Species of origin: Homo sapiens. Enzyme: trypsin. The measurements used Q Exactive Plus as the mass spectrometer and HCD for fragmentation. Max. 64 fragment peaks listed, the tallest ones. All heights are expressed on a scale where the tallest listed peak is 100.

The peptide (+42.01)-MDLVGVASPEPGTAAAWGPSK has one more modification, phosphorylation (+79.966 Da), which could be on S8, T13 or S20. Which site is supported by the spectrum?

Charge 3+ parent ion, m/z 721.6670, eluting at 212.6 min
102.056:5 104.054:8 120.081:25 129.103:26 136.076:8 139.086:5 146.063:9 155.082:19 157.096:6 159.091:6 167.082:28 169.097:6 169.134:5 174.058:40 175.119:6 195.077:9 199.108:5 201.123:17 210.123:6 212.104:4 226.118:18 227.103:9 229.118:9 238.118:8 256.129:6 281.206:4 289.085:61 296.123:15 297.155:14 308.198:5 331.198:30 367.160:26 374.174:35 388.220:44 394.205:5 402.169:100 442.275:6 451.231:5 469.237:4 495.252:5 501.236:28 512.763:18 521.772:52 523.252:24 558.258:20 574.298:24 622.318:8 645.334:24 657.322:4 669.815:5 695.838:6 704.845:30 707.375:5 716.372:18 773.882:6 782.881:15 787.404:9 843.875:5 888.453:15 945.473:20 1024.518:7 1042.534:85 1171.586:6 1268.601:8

The residue carrying it is S8: (+42.01)-MDLVGVAS(+79.97)PEPGTAAAWGPSK. When tested against y11++ at 521.772, y10 at 945.473 and y11 at 1042.534, the placement at S8 holds and the placement at T13 does not. Compatible with y4 at 388.220, y11++ at 521.772 and y11 at 1042.534: S8. Not compatible: S20.

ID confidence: confident, 99%
Fragment ions:
* 331.198 = y3
* 388.220 = y4
* 574.298 = y5
* 645.334 = y6
* 716.372 = y7
* 787.404 = y8
* 394.205 = y8++
* 888.453 = y9
* 945.473 = y10
* 1042.534 = y11
* 521.772 = y11++
* 1171.586 = y12
* 174.058 = b1
* 289.085 = b2
* 402.169 = b3
* 501.236 = b4
* 558.258 = b5
* 657.322 = b6
* 129.103 = y1-H2O
* 157.096 = y3-H2O++
* 1024.518 = y11-H2O
* 512.763 = y11-H2O++
* 704.845 = y15-H3PO4++
* 782.881 = y17-H3PO4++
* 146.063 = a1
* 374.174 = a3
* 155.082 = internal PG
* 199.108 = internal PE-CO
* 201.123 = internal DL-CO
* 227.103 = internal PE
* 229.118 = internal DL
* 238.118 = internal PGT-H2O
* 256.129 = internal PGT
* 469.237 = internal PGTAAA
* 102.056 = immonium E
* 104.054 = immonium M
* 159.091 = immonium W